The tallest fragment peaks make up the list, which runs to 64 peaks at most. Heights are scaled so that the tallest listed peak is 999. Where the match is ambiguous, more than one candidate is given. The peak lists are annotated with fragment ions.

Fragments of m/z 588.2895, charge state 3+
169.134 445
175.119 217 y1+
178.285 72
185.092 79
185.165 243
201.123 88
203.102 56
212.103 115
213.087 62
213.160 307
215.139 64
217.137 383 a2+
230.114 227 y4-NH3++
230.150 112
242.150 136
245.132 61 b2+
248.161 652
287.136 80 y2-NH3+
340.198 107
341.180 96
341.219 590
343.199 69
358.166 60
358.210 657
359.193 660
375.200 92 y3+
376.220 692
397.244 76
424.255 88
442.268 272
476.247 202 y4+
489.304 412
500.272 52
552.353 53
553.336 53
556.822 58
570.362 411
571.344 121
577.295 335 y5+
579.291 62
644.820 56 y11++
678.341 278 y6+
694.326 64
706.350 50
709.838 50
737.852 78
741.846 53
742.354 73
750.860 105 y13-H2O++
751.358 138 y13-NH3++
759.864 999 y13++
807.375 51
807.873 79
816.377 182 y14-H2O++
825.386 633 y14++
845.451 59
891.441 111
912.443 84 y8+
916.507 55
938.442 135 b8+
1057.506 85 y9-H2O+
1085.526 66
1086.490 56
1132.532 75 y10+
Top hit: IMTERGYSFTTTAER (confident, 99%)
PTMs: none | Error: +6.3 ppm | Bond coverage: 11 of 14 | Measured neutral mass: 1761.847 Da | Stretches of unproven order: T3-E4, G6-Y7, A13-E14

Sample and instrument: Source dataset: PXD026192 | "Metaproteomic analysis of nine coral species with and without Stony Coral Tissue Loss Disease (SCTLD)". Experimental condition: organism: Pseudodiploria strigosa; material: coral nubbin (tissue with skeleton). Digestion of the proteins employed trypsin. These spectra were measured on Orbitrap Fusion Lumos.